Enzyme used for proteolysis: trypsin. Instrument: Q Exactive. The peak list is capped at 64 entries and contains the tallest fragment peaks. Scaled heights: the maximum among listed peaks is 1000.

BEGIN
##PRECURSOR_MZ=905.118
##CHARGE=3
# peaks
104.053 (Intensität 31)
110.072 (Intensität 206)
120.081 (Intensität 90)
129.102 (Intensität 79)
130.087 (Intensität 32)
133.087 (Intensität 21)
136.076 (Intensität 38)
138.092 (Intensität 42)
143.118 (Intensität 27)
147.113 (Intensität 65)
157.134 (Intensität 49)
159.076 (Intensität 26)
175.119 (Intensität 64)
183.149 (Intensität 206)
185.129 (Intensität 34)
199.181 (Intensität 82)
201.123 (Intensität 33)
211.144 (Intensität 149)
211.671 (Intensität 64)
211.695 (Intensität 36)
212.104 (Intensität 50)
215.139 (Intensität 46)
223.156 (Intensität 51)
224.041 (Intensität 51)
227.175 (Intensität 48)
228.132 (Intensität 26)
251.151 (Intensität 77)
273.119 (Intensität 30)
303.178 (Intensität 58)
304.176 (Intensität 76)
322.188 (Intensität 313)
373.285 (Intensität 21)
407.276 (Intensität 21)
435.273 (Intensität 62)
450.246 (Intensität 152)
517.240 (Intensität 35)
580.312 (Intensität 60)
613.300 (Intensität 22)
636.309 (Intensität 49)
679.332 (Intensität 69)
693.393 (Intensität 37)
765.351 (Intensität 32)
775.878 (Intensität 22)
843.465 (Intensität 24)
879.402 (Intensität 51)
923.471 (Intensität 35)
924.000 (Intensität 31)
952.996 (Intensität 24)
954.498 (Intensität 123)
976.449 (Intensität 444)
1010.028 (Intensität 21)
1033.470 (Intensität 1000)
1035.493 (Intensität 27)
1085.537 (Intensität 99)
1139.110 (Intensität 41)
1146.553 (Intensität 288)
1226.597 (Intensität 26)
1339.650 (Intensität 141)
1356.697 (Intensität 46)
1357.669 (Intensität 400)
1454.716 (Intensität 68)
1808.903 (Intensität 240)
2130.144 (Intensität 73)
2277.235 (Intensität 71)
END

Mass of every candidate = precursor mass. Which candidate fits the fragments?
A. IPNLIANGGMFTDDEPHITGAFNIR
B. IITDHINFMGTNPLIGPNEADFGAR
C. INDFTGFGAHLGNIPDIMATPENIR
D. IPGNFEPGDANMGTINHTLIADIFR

Best fit: B

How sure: high
Labelled peaks: y(1)+ = 175.119, y(3)+ = 303.178, y(4)+ = 450.246, y(6)+ = 636.309, y(7)+ = 765.351, y(8)+ = 879.402, y(9)+ = 976.449, y(10)+ = 1033.470, y(10)++ = 517.240, y(11)+ = 1146.553, y(13)+ = 1356.697, b(2)+ = 227.175, b(5)+ = 580.312, b(6)+ = 693.393, b(8)+ = 954.498, b(9)+ = 1085.537, b(12)+ = 1357.669, b(12)++ = 679.332, b(13)+ = 1454.716, b(11)-NH3+ = 1226.597, b(11)-H2O++ = 613.300, b(12)-H2O+ = 1339.650, b(14)-NH3++ = 775.878, a(2)+ = 199.181, int GT = 159.076, int PL-CO = 183.149, int PL = 211.144, int NP = 212.104, int IT = 215.139, int HI-CO = 223.156, int IN = 228.132, int HI = 251.151, int GTN = 273.119, imm M = 104.053, imm H = 110.072, imm F = 120.081